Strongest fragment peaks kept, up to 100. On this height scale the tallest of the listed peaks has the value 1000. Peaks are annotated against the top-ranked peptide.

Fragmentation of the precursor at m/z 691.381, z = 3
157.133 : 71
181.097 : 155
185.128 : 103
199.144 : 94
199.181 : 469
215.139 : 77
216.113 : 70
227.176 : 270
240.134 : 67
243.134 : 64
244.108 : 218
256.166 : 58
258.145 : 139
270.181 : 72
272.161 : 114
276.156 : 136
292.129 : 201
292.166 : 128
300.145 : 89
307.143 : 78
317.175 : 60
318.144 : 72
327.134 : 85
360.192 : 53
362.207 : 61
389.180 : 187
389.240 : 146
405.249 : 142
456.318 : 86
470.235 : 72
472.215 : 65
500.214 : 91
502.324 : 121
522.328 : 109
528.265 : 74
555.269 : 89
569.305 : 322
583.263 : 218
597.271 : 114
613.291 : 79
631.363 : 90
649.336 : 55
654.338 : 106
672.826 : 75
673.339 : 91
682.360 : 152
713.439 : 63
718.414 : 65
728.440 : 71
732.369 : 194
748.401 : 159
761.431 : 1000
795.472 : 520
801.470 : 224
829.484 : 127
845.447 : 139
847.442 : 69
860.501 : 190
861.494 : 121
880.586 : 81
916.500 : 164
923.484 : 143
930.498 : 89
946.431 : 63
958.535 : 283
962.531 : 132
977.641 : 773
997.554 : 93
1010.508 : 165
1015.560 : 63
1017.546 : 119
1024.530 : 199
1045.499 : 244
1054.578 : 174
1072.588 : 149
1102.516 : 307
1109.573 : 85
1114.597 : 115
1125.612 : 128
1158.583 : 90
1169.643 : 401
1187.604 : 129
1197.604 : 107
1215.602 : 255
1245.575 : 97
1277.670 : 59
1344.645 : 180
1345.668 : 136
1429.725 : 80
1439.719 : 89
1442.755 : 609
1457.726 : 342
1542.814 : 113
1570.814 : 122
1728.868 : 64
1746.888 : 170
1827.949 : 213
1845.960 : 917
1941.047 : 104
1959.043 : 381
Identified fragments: 276.156 -> y2 | 389.240 -> y3 | 502.324 -> y4 | 631.363 -> y5 | 801.470 -> y7 | 916.500 -> y8 | 1017.546 -> y9 | 1114.597 -> y10 | 1277.670 -> y11 | 1746.888 -> y15 | 1845.960 -> y16 | 923.484 -> y16++ | 1959.043 -> y17 | 227.176 -> b2 | 795.472 -> b7 | 958.535 -> b8 | 1570.814 -> b14 | 258.145 -> y2-H2O | 1728.868 -> y15-H2O | 1827.949 -> y16-H2O | 1941.047 -> y17-H2O | 199.181 -> a2 | 1542.814 -> a14 | 470.235 -> internal TRPD
What it could be:
* ILVTRPDYPTN[+0.9840]GIELLEK: firm, 99%
Modifications: deamidation on N11 | Elemental formula: C94H154N22O30 | Theoretical neutral mass: 2071.1201 Da | Bonds covered: 12 of 17 | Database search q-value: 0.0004 | Protein match: D-isomer specific 2-hydroxyacid dehydrogenase catalytic domain-containing protein (g.21836, A0A1B6GKV7) | Position in protein: 46-63 | Observed mass: 2071.121 Da | Stretches of unproven order: T4-D7, G12-I13, E17-K18

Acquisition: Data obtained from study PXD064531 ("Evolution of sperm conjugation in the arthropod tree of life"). Peptides were produced with trypsin as the protease. Run on Orbitrap Fusion Lumos.